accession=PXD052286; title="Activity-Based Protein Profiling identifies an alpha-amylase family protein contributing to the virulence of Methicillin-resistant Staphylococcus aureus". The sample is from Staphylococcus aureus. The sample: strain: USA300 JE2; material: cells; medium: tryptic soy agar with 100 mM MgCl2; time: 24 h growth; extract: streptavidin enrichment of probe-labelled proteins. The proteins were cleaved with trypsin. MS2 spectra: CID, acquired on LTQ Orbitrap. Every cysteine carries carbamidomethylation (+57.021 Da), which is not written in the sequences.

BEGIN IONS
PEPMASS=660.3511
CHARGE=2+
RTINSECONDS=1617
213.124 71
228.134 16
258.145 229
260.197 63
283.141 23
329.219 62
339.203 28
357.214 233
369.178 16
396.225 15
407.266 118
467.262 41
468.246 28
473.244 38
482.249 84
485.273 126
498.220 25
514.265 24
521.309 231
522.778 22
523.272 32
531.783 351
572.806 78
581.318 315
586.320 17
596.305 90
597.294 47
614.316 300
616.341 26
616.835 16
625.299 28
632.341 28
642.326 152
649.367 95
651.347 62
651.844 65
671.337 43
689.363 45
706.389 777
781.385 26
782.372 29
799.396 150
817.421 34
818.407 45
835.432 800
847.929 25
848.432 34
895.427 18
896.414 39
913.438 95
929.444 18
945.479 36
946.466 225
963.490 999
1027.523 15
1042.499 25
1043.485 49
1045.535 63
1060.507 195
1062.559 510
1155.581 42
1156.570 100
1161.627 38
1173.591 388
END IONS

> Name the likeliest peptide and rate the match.
SAVVQEGQNFLK
Assignment confidence: very high

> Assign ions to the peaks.
m/z 260.20: y2
m/z 407.27: y3
m/z 521.31: y4
m/z 649.37: y5
m/z 706.39: y6
m/z 835.43: y7
m/z 963.49: y8
m/z 482.25: y8++
m/z 1062.56: y9
m/z 531.78: y9++
m/z 1161.63: y10
m/z 581.32: y10++
m/z 616.84: y11++
m/z 258.15: b3
m/z 357.21: b4
m/z 485.27: b5
m/z 614.32: b6
m/z 671.34: b7
m/z 799.40: b8
m/z 913.44: b9
m/z 1060.51: b10
m/z 1173.59: b11
m/z 632.34: y5-NH3
m/z 689.36: y6-NH3
m/z 817.42: y7-H2O
m/z 818.41: y7-NH3
m/z 945.48: y8-H2O
m/z 946.47: y8-NH3
m/z 473.24: y8-H2O++
m/z 1045.54: y9-NH3
m/z 522.78: y9-H2O++
m/z 523.27: y9-NH3++
m/z 572.81: y10-NH3++
m/z 339.20: b4-H2O
m/z 467.26: b5-H2O
m/z 468.25: b5-NH3
m/z 596.31: b6-H2O
m/z 597.29: b6-NH3
m/z 781.39: b8-H2O
m/z 782.37: b8-NH3
m/z 895.43: b9-H2O
m/z 896.41: b9-NH3
m/z 1042.50: b10-H2O
m/z 1043.49: b10-NH3
m/z 1155.58: b11-H2O
m/z 1156.57: b11-NH3
m/z 329.22: a4
m/z 586.32: a6
m/z 651.35: prec-H2O++
m/z 651.84: prec-NH3++
m/z 228.13: int(VQ)

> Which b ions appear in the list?
b3, b4, b5, b6, b7, b8, b9, b10 and b11.

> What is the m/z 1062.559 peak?
The peak at m/z 1062.559 is y9: the last 9 residues (VQEGQNFLK), charge 1+.

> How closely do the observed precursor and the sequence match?
m/z (calc) = 660.3513; error = -0.4 ppm.